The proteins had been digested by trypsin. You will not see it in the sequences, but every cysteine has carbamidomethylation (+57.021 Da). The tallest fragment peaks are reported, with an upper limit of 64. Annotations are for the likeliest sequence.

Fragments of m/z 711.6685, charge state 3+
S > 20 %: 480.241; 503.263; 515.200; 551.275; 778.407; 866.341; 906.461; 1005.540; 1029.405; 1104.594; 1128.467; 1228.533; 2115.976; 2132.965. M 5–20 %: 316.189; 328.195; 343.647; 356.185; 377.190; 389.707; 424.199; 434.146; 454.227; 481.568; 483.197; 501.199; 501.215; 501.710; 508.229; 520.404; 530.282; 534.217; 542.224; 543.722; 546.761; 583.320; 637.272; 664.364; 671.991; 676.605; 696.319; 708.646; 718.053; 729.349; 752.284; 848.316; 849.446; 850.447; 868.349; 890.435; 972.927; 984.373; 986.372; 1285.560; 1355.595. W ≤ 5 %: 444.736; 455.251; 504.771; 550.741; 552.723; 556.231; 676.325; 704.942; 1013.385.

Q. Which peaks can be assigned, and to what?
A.
| m/z | ion |
|---|---|
| 480.241 | y4 |
| 551.275 | y5 +A |
| 664.364 | y6 +I |
| 778.407 | y7 +N |
| 389.707 | y7²⁺ |
| 849.446 | y8 +A |
| 906.461 | y9 +G |
| 1005.540 | y10 +V |
| 503.263 | y10²⁺ |
| 1104.594 | y11 +V |
| 377.190 | b3 +RYG |
| 508.229 | b4 +M |
| 637.272 | b5 +E |
| 752.284 | b6 +D |
| 866.341 | b7 +N |
| 1029.405 | b8 +Y |
| 515.200 | b8²⁺ |
| 1128.467 | b9 +V |
| 1355.595 | b12 +VGA |
| 444.736 | y9-H2O²⁺ |
| 848.316 | b7-H2O |
| 556.231 | b9-NH3²⁺ |

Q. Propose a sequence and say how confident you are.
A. RYGMEDNYVVGANIAGFEK
Confidence in the match: confident

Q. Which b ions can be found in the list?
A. b3, b4, b5, b6, b7, b8, b9 and b12.